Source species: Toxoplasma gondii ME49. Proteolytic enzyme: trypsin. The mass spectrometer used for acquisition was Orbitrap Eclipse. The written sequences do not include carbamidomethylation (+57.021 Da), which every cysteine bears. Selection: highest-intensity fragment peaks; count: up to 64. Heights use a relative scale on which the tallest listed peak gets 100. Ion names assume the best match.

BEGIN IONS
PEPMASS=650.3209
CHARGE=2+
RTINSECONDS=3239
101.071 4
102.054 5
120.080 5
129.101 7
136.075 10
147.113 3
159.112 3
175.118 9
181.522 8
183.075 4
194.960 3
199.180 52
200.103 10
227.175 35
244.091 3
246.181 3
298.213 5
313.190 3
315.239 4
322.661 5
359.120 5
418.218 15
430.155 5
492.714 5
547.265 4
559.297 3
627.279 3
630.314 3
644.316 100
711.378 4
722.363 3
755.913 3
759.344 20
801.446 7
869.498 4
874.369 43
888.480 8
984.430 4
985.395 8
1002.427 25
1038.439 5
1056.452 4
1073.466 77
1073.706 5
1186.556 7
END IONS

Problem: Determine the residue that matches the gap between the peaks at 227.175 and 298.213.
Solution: gap=71.038; residue=alanine (A); residue mass=71.037

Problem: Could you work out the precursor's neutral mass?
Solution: 1298.627 Da, the result of (m/z minus 1.00728) times 2.

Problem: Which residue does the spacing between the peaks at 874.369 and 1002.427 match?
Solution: They sit 128.058 apart, and that matches glutamine (Q) (residue mass 128.059).

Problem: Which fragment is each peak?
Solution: 101.071: Imm-Q; 102.054: Imm-E; 175.118: y1; 199.180: a2; 200.103: int. AQ; 227.175: b2; 244.091: int. QD; 298.213: b3; 313.190: int. LAQ; 322.661: y5^2; 359.120: int. QDD; 418.218: y3; 430.155: int. AQDD; 492.714: y8-H2O^2; 547.265: y4; 644.316: y5; 759.344: y6; 874.369: y7; 985.395: y8-NH3; 1002.427: y8; 1073.466: y9; 1186.556: y10

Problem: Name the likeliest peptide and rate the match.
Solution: LLAQDDPEGWR
Probability correct: 0.99